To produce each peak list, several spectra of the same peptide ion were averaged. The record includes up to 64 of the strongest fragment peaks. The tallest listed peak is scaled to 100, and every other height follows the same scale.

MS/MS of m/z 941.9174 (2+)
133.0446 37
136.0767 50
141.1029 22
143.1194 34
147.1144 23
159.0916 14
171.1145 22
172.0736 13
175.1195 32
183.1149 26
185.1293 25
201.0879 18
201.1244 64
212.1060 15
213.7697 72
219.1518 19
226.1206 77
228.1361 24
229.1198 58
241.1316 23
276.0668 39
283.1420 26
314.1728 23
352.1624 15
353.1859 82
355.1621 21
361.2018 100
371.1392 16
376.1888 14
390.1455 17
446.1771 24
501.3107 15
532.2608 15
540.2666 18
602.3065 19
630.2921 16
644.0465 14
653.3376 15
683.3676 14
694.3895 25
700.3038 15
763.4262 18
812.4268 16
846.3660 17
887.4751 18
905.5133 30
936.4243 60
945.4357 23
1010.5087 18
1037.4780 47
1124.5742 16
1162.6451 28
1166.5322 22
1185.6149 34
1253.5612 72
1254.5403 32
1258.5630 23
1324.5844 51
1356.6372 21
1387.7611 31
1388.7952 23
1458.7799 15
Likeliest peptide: GLC[Carbamidomethyl]DLASETPEFSDWR, probability 0.99
Mods: carbamidomethylation on C3
Theoretical neutral mass: 1881.8203 Da
Protein: Replication restart protein PriA (priA, P17888)
Peaks accounted for:
y1 175.1195
y2 361.2018
y7 936.4243
y8 1037.4780
y9 1166.5322
y10 1253.5612
y11 1324.5844
b2 171.1145
b4 446.1771
b6 630.2921
b8 846.3660
a2 143.1194
a6 602.3065
immonium C(cam) 133.0446
immonium W 159.0916

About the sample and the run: Origin (species): Escherichia coli. Fragmentation was done with HCD.